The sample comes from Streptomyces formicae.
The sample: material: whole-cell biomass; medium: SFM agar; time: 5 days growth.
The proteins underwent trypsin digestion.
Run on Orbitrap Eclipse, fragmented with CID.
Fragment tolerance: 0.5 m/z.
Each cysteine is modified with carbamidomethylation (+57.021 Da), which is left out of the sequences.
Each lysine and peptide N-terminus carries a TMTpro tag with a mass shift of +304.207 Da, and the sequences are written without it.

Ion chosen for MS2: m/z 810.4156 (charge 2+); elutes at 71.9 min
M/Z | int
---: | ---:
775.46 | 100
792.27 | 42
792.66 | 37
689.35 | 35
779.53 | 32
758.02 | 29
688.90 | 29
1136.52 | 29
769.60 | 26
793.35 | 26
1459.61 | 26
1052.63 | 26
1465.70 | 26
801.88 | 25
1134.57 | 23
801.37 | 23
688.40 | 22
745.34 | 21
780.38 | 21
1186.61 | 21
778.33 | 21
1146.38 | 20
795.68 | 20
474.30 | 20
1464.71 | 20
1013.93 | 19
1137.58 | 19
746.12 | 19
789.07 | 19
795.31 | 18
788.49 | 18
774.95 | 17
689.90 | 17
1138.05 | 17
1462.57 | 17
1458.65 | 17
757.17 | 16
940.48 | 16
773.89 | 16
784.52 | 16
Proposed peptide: ELSYAYDELGR
ID confidence: tentative
What each peak is: 474.30 = y4; 769.60 = a4; 779.53 = b4-H2O; 780.38 = b4-H2O M+1; 801.37 = prec-H2O^2; 1186.61 = y10